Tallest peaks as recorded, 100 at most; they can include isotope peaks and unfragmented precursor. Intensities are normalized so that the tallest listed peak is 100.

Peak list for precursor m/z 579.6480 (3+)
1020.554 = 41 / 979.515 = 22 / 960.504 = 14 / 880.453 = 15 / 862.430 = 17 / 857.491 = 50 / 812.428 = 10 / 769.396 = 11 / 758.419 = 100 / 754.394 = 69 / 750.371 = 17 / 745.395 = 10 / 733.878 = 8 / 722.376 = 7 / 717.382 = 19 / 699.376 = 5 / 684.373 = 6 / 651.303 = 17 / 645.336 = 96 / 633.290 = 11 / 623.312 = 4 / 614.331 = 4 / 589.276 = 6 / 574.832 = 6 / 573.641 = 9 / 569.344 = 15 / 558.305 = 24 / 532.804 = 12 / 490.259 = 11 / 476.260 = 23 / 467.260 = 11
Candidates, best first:
* TKTEEKYVISGWAPK - very high, 99%
Modifications: none | Elemental formula: C80H125N19O24 | Precursor mass error: +4.4 ppm | Order taken from the database: T1-K2, T3-E5, G11-K15
Labelled peaks: 558.305 = y5, 645.336 = y6, 758.419 = y7, 857.491 = y8, 1020.554 = y9, 574.832 = y10++, 754.394 = y13++, 589.276 = b5, 717.382 = b6, 880.453 = b7, 979.515 = b8, 490.259 = b8++, 745.395 = y13-H2O++, 699.376 = b6-H2O, 862.430 = b7-H2O, 573.641 = prec-H2O+++

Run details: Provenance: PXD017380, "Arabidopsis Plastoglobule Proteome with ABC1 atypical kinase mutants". The sample analysed here came from Arabidopsis thaliana. Experimental condition: strain: Col-0; time: 2.5 weeks growth; medium: soil, 16 hour photoperiod. Proteins were digested with trypsin. MS/MS acquired on Q Exactive.